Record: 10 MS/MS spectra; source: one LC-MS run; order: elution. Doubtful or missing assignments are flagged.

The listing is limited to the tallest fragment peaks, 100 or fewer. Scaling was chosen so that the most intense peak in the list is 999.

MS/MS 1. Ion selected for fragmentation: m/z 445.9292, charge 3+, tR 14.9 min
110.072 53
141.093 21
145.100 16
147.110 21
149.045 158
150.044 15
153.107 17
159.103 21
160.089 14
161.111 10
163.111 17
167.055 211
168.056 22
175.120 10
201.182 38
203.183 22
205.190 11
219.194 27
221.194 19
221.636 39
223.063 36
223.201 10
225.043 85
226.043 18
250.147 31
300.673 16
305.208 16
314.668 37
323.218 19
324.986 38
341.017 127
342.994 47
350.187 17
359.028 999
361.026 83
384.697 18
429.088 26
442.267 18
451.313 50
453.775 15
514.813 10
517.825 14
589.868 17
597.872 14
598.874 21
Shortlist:
  [iTRAQ8plex]-HGEASVK[iTRAQ8plex] [55%]
  other [45%]
Measured neutral mass: 1334.766 Da
Peak assignments:
y(1) 451.313
b(1) 442.267
b(1)²⁺ 221.636
b(2)²⁺ 250.147
b(3)²⁺ 314.668
b(4)²⁺ 350.187
b(5)-H2O²⁺ 384.697
H immonium 110.072
cleaved tag 305.208

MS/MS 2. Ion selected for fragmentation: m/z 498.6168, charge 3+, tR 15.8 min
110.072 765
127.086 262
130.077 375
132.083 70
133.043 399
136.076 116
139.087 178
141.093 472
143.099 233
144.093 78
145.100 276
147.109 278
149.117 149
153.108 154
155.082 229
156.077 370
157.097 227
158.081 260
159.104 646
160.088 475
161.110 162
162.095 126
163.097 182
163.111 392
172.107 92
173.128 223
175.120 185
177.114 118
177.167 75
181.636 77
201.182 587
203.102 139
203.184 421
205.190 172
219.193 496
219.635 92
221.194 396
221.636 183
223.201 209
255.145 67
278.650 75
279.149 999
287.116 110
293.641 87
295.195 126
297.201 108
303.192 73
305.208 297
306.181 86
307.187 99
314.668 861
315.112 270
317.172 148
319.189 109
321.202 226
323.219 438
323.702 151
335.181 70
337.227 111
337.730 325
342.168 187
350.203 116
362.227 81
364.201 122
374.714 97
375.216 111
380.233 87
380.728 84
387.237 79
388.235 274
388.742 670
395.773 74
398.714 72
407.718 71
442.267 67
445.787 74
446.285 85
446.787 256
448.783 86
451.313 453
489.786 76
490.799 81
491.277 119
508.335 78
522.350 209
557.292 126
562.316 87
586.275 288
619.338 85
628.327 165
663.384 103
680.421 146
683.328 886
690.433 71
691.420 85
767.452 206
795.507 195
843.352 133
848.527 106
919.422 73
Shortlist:
  [iTRAQ8plex]-HDAVSGTAK[iTRAQ8plex] [90%]
Modified residues: an iTRAQ 8-plex tag on the N-terminus and an iTRAQ 8-plex tag on K9
Mass error: -11.6 ppm
Measured neutral mass: 1492.829 Da
Stretches of unproven order: G6-T7
Peak assignments:
y(1) 451.313
y(2) 522.350
y(4) 680.421
y(5) 767.452
b(1) 442.267
b(1)²⁺ 221.636
b(2) 557.292
b(2)²⁺ 279.149
b(3) 628.327
b(3)²⁺ 314.668
b(4)²⁺ 364.201
b(5)²⁺ 407.718
y(4)-NH3 663.384
b(5)-H2O²⁺ 398.714
H immonium 110.072
cleaved tag 305.208

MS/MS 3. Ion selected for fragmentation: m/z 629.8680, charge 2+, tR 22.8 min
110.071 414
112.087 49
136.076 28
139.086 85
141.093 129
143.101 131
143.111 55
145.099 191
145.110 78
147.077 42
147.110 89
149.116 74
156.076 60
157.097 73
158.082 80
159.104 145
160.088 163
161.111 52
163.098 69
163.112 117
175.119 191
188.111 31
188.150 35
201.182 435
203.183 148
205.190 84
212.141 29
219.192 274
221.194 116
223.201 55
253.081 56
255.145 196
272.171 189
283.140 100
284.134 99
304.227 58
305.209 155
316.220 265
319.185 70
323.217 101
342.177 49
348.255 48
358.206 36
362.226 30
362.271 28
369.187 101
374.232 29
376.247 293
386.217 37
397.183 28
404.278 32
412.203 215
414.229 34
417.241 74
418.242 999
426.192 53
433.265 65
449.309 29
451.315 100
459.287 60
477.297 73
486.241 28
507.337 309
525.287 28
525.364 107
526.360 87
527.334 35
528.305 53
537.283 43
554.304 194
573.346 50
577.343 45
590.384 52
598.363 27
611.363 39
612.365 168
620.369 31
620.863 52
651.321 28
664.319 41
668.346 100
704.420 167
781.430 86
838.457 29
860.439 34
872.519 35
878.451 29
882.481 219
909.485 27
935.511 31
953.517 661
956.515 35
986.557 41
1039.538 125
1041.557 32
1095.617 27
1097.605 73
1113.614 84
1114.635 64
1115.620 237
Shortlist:
  [iTRAQ8plex]-ATLNPANPR selected as M+1 [99%]
Modified residues: an iTRAQ 8-plex tag on the N-terminus
Measured neutral mass: 1257.721 Da (M+1 peak)
Stretches of unproven order: P5-A6
Peak assignments:
y(1) 175.119
y(2) 272.171
y(3) 386.217
y(5) 554.304
y(6) 668.346
y(7) 781.430
y(8) 882.481
b(1) 376.247
b(2) 477.297
b(3) 590.384
b(4) 704.420
b(6) 872.519
b(7) 986.557
y(2)-NH3 255.145
y(3)-NH3 369.187
y(5)-NH3 537.283
y(6)-NH3 651.321
b(2)-H2O 459.287
a(1) 348.255
a(2) 449.309
int NPA 283.140
int NPAN 397.183
R-NH3 immonium 112.087

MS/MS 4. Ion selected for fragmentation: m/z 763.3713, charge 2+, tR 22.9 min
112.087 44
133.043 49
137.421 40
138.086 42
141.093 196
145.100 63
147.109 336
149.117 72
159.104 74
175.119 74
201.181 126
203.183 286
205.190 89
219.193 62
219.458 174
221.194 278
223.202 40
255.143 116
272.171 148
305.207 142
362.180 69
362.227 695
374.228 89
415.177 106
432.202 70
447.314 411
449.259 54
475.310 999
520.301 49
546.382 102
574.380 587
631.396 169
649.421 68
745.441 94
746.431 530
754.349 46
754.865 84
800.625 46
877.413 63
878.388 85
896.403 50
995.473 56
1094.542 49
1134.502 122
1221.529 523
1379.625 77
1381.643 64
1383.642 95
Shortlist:
  [iTRAQ8plex]-SGAEC[Carbamidomethyl]SVVC[Carbamidomethyl]PR [90%]
Modified residues: an iTRAQ 8-plex tag on the N-terminus, carbamidomethylation on C5 and carbamidomethylation on C9
Mass error: -3.3 ppm
Measured neutral mass: 1524.728 Da
Stretches of unproven order: E4-S6
Peak assignments:
y(1) 175.119
y(2) 272.171
y(3) 432.202
y(10) 1134.502
b(2) 449.259
b(3) 520.301
b(6) 896.403
b(7) 995.473
b(8) 1094.542
y(2)-NH3 255.143
y(3)-NH3 415.177
b(6)-H2O 878.388
precursor-NH3²⁺ 754.865
R-NH3 immonium 112.087
C(cam) immonium 133.043

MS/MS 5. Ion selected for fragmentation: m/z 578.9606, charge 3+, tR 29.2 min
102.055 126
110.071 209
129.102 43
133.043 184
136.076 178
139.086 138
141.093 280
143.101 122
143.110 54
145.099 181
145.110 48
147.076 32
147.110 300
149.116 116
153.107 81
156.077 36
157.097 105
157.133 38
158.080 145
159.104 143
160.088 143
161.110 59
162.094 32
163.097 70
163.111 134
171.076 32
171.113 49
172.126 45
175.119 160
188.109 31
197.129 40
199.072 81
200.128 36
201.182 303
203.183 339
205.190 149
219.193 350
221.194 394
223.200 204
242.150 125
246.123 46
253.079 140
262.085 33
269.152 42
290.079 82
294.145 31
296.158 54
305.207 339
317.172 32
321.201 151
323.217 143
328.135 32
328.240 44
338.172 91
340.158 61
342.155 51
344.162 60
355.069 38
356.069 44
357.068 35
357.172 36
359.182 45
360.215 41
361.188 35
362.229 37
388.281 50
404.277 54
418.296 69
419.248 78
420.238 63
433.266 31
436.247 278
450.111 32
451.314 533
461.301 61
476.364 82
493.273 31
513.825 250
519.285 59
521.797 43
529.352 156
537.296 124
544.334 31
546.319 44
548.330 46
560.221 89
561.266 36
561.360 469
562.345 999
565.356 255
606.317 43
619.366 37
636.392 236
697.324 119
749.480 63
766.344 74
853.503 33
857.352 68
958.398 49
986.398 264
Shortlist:
  [iTRAQ8plex]-MTC[Carbamidomethyl]C[Carbamidomethyl]ELANK[iTRAQ8plex] [99%]
Modified residues: an iTRAQ 8-plex tag on the N-terminus, carbamidomethylation on C3, carbamidomethylation on C4 and an iTRAQ 8-plex tag on K9
Mass error: -7.2 ppm
Measured neutral mass: 1733.860 Da
Stretches of unproven order: none
Peak assignments:
y(1) 451.314
y(2) 565.356
y(3) 636.392
y(4) 749.480
b(1) 436.247
b(2) 537.296
b(3) 697.324
b(4) 857.352
b(5) 986.398
y(2)-NH3 548.330
y(3)-NH3 619.366
b(2)-H2O 519.285
a(5) 958.398
E immonium 102.055
C(cam) immonium 133.043
cleaved tag 305.207

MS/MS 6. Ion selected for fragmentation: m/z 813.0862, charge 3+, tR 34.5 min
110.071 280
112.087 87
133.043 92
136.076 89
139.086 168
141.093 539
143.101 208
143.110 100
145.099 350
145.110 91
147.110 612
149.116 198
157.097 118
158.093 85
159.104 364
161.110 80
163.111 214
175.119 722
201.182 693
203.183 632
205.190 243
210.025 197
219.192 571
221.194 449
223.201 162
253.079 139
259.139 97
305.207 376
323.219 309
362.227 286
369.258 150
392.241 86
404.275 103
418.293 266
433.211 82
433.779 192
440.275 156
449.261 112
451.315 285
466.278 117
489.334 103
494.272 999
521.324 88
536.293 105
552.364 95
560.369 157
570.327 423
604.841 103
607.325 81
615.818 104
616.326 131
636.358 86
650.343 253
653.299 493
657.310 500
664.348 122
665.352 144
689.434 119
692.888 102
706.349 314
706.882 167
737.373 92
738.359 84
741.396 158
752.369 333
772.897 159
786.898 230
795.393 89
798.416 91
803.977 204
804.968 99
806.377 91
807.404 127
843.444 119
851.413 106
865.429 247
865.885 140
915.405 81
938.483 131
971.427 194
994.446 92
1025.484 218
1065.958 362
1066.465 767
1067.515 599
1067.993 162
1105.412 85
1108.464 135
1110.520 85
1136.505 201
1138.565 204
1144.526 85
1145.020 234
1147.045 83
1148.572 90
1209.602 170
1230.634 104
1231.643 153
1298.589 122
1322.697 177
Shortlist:
  [iTRAQ8plex]-K[iTRAQ8plex]ETGDC[Carbamidomethyl]LC[Carbamidomethyl]LVGYSGNR [99%]
Modified residues: an iTRAQ 8-plex tag on the N-terminus, an iTRAQ 8-plex tag on K1, carbamidomethylation on C6 and carbamidomethylation on C8
Mass error: +0.7 ppm
Measured neutral mass: 2436.237 Da
Stretches of unproven order: T3-D5, G11-Y12, S13-N15
Peak assignments:
y(1) 175.119
y(4) 433.211
y(6) 653.299
y(7) 752.369
y(9) 1025.484
y(10) 1138.565
y(11) 1298.589
b(1)²⁺ 369.258
b(2)²⁺ 433.779
b(5)²⁺ 570.327
b(6)²⁺ 650.343
b(7)²⁺ 706.882
b(8)²⁺ 786.898
b(9)²⁺ 843.444
y(1)-NH3 158.093
precursor-NH3³⁺ 807.404
R-NH3 immonium 112.087
C(cam) immonium 133.043
Y immonium 136.076

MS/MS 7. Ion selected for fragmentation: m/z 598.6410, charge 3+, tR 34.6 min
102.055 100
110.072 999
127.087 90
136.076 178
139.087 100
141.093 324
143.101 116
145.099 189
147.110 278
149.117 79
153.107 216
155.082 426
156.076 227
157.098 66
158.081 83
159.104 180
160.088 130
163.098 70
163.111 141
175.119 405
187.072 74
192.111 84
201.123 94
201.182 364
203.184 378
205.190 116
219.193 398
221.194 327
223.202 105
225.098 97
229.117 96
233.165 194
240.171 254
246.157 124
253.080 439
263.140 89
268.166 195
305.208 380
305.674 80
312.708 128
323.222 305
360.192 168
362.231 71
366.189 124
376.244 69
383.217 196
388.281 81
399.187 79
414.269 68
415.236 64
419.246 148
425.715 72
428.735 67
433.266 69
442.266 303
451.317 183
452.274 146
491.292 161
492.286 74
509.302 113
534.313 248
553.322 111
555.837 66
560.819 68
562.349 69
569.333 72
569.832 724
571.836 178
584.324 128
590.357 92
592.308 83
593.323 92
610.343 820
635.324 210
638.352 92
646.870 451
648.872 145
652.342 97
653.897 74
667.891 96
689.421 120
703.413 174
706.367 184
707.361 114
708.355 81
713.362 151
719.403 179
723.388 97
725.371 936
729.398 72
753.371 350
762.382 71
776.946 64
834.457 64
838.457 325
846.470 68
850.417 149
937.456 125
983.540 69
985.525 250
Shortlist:
  [iTRAQ8plex]-WVEHSHEYVFR selected as M+1 [90%]
Modified residues: an iTRAQ 8-plex tag on the N-terminus
Measured neutral mass: 1792.901 Da (M+1 peak)
Stretches of unproven order: Y8-F10
Peak assignments:
y(1) 175.119
y(4) 584.324
y(5) 713.362
y(6) 850.417
y(6)²⁺ 425.715
y(7) 937.456
b(1) 491.292
b(2) 590.357
b(3) 719.403
b(4)²⁺ 428.735
b(4)-H2O 838.457
precursor-H2O³⁺ 592.308
E immonium 102.055
H immonium 110.072
Y immonium 136.076

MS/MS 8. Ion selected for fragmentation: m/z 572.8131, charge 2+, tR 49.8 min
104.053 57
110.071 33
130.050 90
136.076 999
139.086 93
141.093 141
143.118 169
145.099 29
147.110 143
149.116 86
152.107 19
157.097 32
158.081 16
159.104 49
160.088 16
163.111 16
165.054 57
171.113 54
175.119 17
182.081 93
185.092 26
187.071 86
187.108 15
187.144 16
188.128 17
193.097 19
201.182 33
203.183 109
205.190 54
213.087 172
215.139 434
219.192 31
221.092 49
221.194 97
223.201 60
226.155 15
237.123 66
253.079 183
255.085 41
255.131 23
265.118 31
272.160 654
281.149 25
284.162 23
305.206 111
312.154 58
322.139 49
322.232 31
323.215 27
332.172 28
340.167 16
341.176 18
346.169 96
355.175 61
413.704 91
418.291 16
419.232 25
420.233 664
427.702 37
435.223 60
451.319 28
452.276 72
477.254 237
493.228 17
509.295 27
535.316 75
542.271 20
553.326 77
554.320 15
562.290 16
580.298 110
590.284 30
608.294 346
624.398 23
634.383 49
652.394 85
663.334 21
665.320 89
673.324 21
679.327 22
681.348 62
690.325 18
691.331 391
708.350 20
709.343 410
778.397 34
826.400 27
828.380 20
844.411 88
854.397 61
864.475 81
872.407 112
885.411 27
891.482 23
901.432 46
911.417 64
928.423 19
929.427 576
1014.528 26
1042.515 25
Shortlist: unknown
Measured neutral mass: 1143.612 Da

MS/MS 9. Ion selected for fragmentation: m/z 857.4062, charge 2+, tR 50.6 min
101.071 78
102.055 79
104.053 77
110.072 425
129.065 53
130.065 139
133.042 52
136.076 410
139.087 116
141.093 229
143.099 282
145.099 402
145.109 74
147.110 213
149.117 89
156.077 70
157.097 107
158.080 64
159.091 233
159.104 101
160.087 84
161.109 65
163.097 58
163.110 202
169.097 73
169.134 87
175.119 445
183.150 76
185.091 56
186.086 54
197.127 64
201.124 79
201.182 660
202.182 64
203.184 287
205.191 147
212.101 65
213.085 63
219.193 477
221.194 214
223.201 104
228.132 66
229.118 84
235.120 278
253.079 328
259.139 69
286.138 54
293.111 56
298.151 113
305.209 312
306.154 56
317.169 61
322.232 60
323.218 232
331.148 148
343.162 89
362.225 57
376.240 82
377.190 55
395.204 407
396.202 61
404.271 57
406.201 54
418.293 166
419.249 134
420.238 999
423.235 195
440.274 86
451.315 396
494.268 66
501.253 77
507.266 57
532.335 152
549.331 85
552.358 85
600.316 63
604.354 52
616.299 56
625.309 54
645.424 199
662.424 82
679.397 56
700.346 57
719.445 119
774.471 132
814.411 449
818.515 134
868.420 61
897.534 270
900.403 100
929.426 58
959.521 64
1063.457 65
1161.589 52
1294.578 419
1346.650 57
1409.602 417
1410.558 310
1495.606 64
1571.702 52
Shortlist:
  [iTRAQ8plex]-N[Deamidated]SMFDYVEFTR [99%]
Modified residues: an iTRAQ 8-plex tag on the N-terminus and deamidation on N1
Mass error: -2.6 ppm
Measured neutral mass: 1712.798 Da
Stretches of unproven order: M3-F4, V7-E8, F9-T10
Peak assignments:
y(1) 175.119
y(3) 423.235
y(6) 814.411
y(7) 929.426
y(10) 1294.578
b(1) 420.238
b(2) 507.266
b(5) 900.403
b(6) 1063.457
y(2)-NH3 259.139
y(3)-NH3 406.201
y(5)-H2O²⁺ 317.169
E immonium 102.055
M immonium 104.053
Y immonium 136.076
cleaved tag 305.209

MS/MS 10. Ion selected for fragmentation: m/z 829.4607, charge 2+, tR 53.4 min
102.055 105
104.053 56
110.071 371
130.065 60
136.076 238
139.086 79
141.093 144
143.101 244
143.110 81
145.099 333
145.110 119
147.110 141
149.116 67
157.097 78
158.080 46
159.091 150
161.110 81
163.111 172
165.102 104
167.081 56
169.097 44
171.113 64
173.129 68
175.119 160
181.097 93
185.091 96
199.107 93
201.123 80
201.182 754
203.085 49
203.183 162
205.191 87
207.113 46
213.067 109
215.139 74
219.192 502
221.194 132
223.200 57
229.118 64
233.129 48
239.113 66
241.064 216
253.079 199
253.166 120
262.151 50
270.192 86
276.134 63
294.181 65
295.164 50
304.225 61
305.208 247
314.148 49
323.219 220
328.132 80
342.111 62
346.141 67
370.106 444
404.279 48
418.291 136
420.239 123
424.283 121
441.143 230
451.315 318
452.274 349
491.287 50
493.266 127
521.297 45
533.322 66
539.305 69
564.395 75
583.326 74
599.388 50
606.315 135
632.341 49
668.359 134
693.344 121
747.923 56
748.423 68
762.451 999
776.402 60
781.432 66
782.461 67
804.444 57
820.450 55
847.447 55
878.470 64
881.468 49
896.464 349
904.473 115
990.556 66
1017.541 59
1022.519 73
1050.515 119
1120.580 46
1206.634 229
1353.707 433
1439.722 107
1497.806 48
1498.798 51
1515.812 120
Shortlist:
  [iTRAQ8plex]-FSELDLRPTLY [98%]
Modified residues: an iTRAQ 8-plex tag on the N-terminus
Mass error: +2.3 ppm
Measured neutral mass: 1656.907 Da
Stretches of unproven order: L6-R7, P8-T9, L10-Y11
Peak assignments:
y(2) 295.164
y(4) 493.266
y(6) 762.451
y(8) 990.556
y(10) 1206.634
b(1) 452.274
b(2) 539.305
b(3) 668.359
b(4) 781.432
b(5) 896.464
b(7)²⁺ 583.326
y(5)-NH3 632.341
b(2)-H2O 521.297
b(5)-H2O 878.470
a(1) 424.283
precursor-H2O²⁺ 820.450
E immonium 102.055
Y immonium 136.076

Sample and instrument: The sample was obtained from Penaeus vannamei. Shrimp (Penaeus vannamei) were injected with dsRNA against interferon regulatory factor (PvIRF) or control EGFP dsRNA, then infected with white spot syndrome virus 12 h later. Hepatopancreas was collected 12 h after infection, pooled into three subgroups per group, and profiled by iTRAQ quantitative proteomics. The digestion used trypsin. Instrument = Q Exactive HF.